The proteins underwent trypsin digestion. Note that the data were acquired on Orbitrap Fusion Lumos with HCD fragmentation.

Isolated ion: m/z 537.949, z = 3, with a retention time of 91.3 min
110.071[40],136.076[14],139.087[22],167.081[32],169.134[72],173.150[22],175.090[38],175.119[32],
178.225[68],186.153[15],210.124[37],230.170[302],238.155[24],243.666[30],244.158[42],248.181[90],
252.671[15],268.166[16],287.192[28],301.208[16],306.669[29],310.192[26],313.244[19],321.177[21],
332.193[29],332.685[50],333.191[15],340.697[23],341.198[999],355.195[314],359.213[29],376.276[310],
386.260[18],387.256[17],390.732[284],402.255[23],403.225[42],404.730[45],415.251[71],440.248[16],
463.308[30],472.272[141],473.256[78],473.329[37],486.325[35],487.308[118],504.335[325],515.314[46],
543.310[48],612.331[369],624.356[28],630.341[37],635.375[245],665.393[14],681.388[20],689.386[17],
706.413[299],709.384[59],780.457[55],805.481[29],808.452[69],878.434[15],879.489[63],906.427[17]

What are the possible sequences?
(tmt)-GQGAS(ph)PVAMQK(tmt)
Probability: 0.99
Next best: none

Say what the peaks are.
- 230.170: intact tag
- 244.158: y2-NH3^2+
- 252.671: y2^2+
- 268.166: int(PVA)
- 287.192: b1
- 376.276: y1
- 387.256: a2
- 415.251: b2
- 472.272: b3
- 486.325: y2-H2O
- 487.308: y2-NH3
- 504.335: y2
- 515.314: a4
- 543.310: b4
- 612.331: b5-H3PO4
- 635.375: y3
- 689.386: y4-NH3
- 706.413: y4
- 709.384: b6-H3PO4
- 805.481: y5
- 808.452: b7-H3PO4
- 878.434: a7
- 879.489: b8-H3PO4
- 906.427: b7

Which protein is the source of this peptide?
Vinculin (Vcl, Q64727), residues 342 to 352.

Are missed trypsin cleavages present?
The peptide contains none.

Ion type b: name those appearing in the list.
b1, b2, b3, b4 and b7.